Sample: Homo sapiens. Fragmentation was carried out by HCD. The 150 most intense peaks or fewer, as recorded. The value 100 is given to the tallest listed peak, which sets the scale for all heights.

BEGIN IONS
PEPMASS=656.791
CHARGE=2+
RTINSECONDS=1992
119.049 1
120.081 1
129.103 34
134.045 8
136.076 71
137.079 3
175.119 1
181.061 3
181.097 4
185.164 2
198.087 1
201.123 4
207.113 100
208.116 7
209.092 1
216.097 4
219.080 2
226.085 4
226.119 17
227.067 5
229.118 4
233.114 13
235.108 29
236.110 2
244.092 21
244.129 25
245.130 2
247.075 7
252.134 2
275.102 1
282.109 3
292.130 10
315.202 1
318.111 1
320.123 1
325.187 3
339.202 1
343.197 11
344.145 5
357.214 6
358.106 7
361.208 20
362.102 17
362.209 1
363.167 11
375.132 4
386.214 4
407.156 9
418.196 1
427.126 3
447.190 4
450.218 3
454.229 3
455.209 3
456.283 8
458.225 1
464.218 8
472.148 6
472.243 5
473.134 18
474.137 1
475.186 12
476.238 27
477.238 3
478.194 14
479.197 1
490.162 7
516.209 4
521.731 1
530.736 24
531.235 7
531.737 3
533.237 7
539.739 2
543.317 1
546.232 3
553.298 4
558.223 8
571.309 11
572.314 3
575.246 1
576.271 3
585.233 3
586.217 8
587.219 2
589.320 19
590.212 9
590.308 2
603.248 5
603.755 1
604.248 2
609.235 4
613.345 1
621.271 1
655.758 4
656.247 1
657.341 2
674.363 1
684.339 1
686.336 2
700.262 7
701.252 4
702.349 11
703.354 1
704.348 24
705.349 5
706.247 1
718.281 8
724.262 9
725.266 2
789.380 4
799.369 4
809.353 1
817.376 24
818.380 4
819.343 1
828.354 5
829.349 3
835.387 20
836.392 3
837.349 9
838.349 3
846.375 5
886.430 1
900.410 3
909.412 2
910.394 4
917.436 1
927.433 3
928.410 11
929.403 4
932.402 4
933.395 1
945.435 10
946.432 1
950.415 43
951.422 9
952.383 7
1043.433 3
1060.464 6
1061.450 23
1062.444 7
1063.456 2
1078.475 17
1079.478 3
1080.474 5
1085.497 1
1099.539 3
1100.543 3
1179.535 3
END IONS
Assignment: AYQDMDIDKVD
Confidence: secure
Formula: C55H85N13O22S; Theoretical neutral mass: 1311.5653 Da; Cleavages seen: 10 of 10; Species: Homo sapiens; Observed mass: 1311.567 Da; Residues whose order the peaks leave open: none
Peak annotations:
y1+ 134.045
immonium Y 136.076
immonium Y iso1 137.079
internal DI-CO 201.123
a2+ 207.113
a2+ iso1 208.116
internal QD-CO 216.097
internal DM-CO 219.080
internal DI 229.118
y2+ 233.114
b2+ 235.108
b2+ iso1 236.110
internal QD 244.092
internal DK 244.129
internal DK iso1 245.130
internal DM 247.075
internal YQ 292.130
y3-H2O+ 343.197
internal DID 344.145
internal IDK 357.214
y3+ 361.208
internal DMD 362.102
y3+ iso1 362.209
b3+ 363.167
internal QDM 375.132
internal YQD 407.156
y7++ 418.196
internal IDKV 456.283
y4-H2O+ 458.225
internal DIDK 472.243
internal DMDI 475.186
y4+ 476.238
y4+ iso1 477.238
b4+ 478.194
b4+ iso1 479.197
internal QDMD 490.162
y9-H2O++ 530.736
y9-H2O++ iso1 531.235
y9-H2O++ iso2 531.737
y9++ 539.739
y5-H2O+ 571.309
y5-H2O+ iso1 572.314
y5+ 589.320
b5+ 609.235
y10++ 621.271
y6-H2O+ 686.336
y6+ 704.348
y6+ iso1 705.349
b6-H2O+ 706.247
b6+ 724.262
b6+ iso1 725.266
a7+ 809.353
y7-H2O+ 817.376
y7-H2O+ iso1 818.380
b7-H2O+ 819.343
y7+ 835.387
y7+ iso1 836.392
b7+ 837.349
b7+ iso1 838.349
y8-H2O+ 932.402
y8+ 950.415
y8+ iso1 951.422
y9-H2O+ 1060.464
y9-NH3+ 1061.450
y9-NH3+ iso1 1062.444
y9-NH3+ iso2 1063.456
y9+ 1078.475
y9+ iso1 1079.478
b9+ 1080.474
b10+ 1179.535